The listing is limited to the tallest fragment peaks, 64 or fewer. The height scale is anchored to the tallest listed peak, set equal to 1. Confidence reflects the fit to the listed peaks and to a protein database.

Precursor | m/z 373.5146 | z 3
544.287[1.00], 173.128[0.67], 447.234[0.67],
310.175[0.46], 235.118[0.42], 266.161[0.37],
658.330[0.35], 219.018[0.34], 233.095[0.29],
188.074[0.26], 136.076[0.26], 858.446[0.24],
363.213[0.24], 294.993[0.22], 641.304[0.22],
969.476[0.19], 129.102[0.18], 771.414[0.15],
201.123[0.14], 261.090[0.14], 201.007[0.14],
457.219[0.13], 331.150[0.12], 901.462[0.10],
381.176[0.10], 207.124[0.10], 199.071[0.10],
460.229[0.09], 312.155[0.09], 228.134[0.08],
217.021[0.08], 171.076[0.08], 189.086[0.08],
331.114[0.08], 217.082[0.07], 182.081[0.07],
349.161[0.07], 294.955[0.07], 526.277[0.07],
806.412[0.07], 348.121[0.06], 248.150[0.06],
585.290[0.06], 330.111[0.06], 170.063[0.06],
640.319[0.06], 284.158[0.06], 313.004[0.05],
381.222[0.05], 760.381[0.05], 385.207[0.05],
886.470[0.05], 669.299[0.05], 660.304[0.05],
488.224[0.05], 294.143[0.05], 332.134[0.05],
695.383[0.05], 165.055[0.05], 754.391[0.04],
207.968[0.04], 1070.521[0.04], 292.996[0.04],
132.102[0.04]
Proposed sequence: MESINPHKY
Probability: 0.99
Modified residues: none
Chemical formula: C49H75N13O15S
Matched intensity: 68%
Bonds covered: 7 of 8
Protein match: Elongator complex protein 1 (ELP1, O95163)
Organism: Homo sapiens
Measured neutral mass: 1117.522 Da
Stretches of unproven order: M1-E2
Interpreted peaks: 182.081 [y1], 310.175 [y2], 447.234 [y3], 544.287 [y4], 658.330 [y5], 771.414 [y6], 858.446 [y7], 261.090 [b2], 348.121 [b3], 526.277 [y4-H2O], 641.304 [y5-NH3], 754.391 [y6-NH3], 969.476 [y8-H2O], 330.111 [b3-H2O], 460.229 [b8-H2O++], 233.095 [a2], 173.128 [internal SI-CO], 189.086 [internal ES-CO], 199.071 [internal ES-H2O], 201.123 [internal SI], 207.124 [internal PH-CO], 217.082 [internal ES], 228.134 [internal IN], 235.118 [internal PH], 266.161 [internal HK], 349.161 [internal NPH], 363.213 [internal PHK], 136.076 [imm. Y]

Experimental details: Material from Homo sapiens was analysed. Recorded for this sample: strain: C8166; material: T cell line cells; treatment: HIV-1 IIIB infection; extract: HLA class I-bound peptides (W6/32 immunoprecipitation). The analysis was done without digesting the sample with a protease. Mass spectrometer used: Orbitrap Fusion Lumos.